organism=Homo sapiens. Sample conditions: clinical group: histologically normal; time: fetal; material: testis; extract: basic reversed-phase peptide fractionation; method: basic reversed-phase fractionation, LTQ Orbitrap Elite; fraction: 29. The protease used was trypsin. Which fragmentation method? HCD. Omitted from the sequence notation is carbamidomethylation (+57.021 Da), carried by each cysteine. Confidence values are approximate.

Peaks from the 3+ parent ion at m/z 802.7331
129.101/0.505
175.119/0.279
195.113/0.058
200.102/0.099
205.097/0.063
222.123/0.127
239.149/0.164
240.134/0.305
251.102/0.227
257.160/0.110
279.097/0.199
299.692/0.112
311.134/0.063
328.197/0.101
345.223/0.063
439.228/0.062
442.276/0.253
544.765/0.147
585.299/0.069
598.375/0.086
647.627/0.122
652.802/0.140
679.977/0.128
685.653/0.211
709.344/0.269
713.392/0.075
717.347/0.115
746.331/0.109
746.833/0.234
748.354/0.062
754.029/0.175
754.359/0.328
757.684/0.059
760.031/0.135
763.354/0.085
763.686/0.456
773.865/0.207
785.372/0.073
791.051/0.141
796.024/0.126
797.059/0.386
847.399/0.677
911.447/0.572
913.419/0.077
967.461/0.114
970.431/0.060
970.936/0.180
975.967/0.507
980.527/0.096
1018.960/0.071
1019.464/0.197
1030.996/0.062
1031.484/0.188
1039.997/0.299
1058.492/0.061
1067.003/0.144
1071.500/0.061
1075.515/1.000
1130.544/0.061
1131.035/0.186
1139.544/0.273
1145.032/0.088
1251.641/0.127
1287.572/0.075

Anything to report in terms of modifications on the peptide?
No.

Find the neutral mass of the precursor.
Taking the proton mass 1.00728 off the m/z and then multiplying by 3 gives 2405.177 Da.

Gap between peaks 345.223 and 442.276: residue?
Difference 97.053, in line with proline (P) (residue mass 97.053).

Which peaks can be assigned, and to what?
y1: 175.119
int QA: 200.102
b2-H2O: 239.149
b2-NH3: 240.134
b2: 257.160
y5++: 299.692
b3: 328.197
y3: 345.223
b4-NH3: 439.228
y4: 442.276
y9++: 544.765
b5: 585.299
y5: 598.375
y11++: 652.802
y12++: 709.344
b6: 713.392
y18+++: 717.347
y19+++: 760.031
y13++: 773.865
prec-NH3+++: 797.059
y14++: 847.399
y15++: 911.447
y16-NH3++: 967.461
y16++: 975.967
y17-H2O++: 1030.996
b17++: 1031.484
y17++: 1039.997
y18-NH3++: 1067.003
y9-NH3: 1071.500
y18++: 1075.515
y19-H2O++: 1130.544
y19-NH3++: 1131.035
y19++: 1139.544
y11-NH3: 1287.572

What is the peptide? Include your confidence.
KQAQEKFELSENCSERPGLR
P(correct): 99%